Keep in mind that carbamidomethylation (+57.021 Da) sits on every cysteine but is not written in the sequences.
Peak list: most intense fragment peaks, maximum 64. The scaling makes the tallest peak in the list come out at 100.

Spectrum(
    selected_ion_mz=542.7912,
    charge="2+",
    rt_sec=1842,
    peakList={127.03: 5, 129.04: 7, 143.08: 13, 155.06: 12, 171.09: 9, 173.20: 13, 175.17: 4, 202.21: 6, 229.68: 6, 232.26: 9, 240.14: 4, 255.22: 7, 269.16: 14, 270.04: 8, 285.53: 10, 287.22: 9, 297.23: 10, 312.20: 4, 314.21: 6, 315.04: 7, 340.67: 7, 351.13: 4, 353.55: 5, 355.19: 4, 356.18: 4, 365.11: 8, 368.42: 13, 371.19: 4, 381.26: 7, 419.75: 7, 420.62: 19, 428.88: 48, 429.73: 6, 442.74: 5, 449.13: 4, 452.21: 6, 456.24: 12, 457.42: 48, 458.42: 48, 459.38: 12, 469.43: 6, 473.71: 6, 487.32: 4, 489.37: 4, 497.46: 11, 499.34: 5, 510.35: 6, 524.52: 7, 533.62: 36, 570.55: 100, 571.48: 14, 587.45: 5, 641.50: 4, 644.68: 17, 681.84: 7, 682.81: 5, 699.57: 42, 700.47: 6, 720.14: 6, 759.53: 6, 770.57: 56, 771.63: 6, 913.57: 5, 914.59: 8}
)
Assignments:
175.17,y1
232.26,y2
570.55,y6
699.57,y7
770.57,y8
202.21,b3
297.23,b4-H2O
368.42,b5-H2O
497.46,b6-H2O
287.22,a4
533.62,p-H2O++
571.48,y6 M+1
700.47,y7 M+1
771.63,y8 M+1
Candidates:
#1 GGSIAEPAAVGR (0.99)
Mods: none
Formula: C45H77N15O16
Error: +0.5 ppm
Intensity explained: 40%
Backbone bonds with an ion: 6 of 11
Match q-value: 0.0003
Measured neutral mass: 1083.568 Da

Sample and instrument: Origin (species): Methylorubrum extorquens PA1. Sample details: strain: PA1; material: bacterial cells. Protease used: trypsin. The peptide ions were fragmented by HCD; the mass spectrometer was Orbitrap Fusion. Fragments were measured at unit resolution, so match them within 0.5 m/z.